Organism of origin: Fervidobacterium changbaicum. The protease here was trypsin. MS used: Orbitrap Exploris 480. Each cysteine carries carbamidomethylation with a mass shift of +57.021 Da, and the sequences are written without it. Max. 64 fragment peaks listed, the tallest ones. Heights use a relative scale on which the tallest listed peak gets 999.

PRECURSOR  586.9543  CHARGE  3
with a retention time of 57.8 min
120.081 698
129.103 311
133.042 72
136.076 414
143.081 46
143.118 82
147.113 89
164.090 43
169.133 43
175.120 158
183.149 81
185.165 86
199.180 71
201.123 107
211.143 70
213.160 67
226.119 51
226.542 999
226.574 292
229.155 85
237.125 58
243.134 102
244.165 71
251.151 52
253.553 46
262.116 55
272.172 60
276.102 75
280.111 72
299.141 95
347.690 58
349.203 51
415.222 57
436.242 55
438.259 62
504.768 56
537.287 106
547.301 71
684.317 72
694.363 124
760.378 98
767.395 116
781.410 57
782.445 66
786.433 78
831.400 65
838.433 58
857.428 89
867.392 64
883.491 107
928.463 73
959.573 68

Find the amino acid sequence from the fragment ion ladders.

Precursor at m/z 586.9543 and 3+, hence neutral mass 1757.841 Da.

y series, C-terminal end first, starting from the mass of water plus a proton (19.018):
y1 147.113: +128.095 = K
y3 349.203: +202.090 = a gap that may be A + M, or T + T (this step gives no order)
y4 436.242: +87.039 = S
y5 537.287: +101.045 = T
y6 684.317: +147.030 = M(+15.99)
y7 831.400: +147.083 = F
From: last y ion; to: whole peptide (MH+); difference: 927.45 = a stretch of undetermined residues

b ladder, starting at 1.007 for a proton, read from the N-terminus:
b? 694.363: +693.356 = a stretch of undetermined residues
b? 857.428: +163.065 = Y
b? 928.463: +71.035 = A

That gives {693.356}YAFM(+15.99)TS{202.090}K; these steps do not settle the rest.

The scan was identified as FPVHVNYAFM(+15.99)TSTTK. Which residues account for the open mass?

The gap of 693.356 is FPVHVN, calculated 693.360.
The gap of 202.090 is TT, calculated 202.095.
The whole peptide comes to 1757.845 Da, against 1757.841 measured.

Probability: 0.99
Peak labels:
- imm F, 120.08
- y1-H2O, 129.10
- imm Y, 136.08
- y1, 147.11
- b6²⁺, 347.69
- y3, 349.20
- y4, 436.24
- y5, 537.29
- internal PVHVN, 547.30
- y6, 684.32
- b6, 694.36
- y7-CH4SO, 767.40
- y7, 831.40
- y8-CH4SO, 838.43
- b7, 857.43
- b8, 928.46